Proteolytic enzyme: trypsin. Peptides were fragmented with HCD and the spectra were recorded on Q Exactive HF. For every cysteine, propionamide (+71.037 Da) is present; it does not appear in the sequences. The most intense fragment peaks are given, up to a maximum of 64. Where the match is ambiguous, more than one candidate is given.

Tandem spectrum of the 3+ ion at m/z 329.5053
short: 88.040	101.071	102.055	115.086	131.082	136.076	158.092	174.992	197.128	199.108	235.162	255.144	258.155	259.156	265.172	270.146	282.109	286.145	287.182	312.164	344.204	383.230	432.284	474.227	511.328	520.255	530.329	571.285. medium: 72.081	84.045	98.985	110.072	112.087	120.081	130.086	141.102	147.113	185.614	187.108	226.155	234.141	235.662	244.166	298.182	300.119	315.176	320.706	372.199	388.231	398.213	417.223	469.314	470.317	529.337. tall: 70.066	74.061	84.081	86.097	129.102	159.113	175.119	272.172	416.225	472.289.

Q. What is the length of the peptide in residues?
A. 9 amino acid residues.

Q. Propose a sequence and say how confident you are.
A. {"RTGTPSDPR": 0.99}

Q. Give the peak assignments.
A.
immonium P	70.066
immonium T	74.061
immonium D	88.040
immonium R-NH3	112.087
b3++	158.092
y1+	175.119
y2-NH3+	255.144
b2+	258.155
y2+	272.172
PSD-H2O internal	282.109
y5++	286.145
a3+	287.182
PSD internal	300.119
b3+	315.176
a4+	388.231
b4-H2O+	398.213
b4+	416.225
y4+	474.227
y5+	571.285

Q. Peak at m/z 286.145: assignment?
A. At m/z 286.145 the ion is y5++, which denotes the last 5 residues (PSDPR), charge 2+.